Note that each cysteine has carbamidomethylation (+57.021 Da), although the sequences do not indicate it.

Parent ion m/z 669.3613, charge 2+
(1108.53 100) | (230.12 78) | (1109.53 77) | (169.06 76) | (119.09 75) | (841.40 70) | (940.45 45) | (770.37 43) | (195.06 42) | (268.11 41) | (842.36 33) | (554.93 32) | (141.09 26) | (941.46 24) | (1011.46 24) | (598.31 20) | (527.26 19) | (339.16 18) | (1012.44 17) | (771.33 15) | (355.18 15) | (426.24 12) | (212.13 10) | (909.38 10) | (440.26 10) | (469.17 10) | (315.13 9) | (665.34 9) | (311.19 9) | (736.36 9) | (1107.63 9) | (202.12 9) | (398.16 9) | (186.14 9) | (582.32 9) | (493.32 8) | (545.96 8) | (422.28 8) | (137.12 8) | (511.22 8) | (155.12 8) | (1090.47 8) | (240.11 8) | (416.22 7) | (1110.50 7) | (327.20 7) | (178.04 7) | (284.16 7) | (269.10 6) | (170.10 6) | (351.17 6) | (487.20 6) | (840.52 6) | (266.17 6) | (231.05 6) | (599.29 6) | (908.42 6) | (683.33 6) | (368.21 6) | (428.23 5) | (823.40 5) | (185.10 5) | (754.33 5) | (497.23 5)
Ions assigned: 155.12 y1, 284.16 y2, 355.18 y3, 426.24 y4, 527.26 y5, 598.31 y6, 770.37 y8, 841.40 y9, 940.45 y10, 1011.46 y11, 1108.53 y12, 554.93 y12 2+, 230.12 b2, 327.20 b3, 398.16 b4, 497.23 b5, 137.12 y1-H2O, 266.17 y2-H2O, 823.40 y9-H2O, 1090.47 y12-H2O, 545.96 y12-H2O 2+, 212.13 b2-H2O, 202.12 a2, 469.17 a5, 599.29 y6 isotope, 771.33 y8 isotope, 842.36 y9 isotope, 941.46 y10 isotope, 1012.44 y11 isotope, 1109.53 y12 isotope
Assignment: TQPAVATAATAAEK[Label:13C(6)15N(2)]
Estimated probability: 0.99
Other candidates: nothing close
Mods: a heavy SILAC label on K14
Formula: C50[13C]6H96N14[15N]2O21
Share of listed intensity explained: 60%
Backbone bonds with an ion: 11 of 13
Protein's organism: Homo sapiens
Measured neutral mass: 1336.708 Da
Order not fixed by the main ion series: T1-Q2, T7-A8

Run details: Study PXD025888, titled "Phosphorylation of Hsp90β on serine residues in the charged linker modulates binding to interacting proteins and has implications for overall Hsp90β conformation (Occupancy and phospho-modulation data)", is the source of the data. Species: Homo sapiens. Data were collected on Orbitrap Fusion. Fragment masses are of low resolution, good to about 0.5 m/z.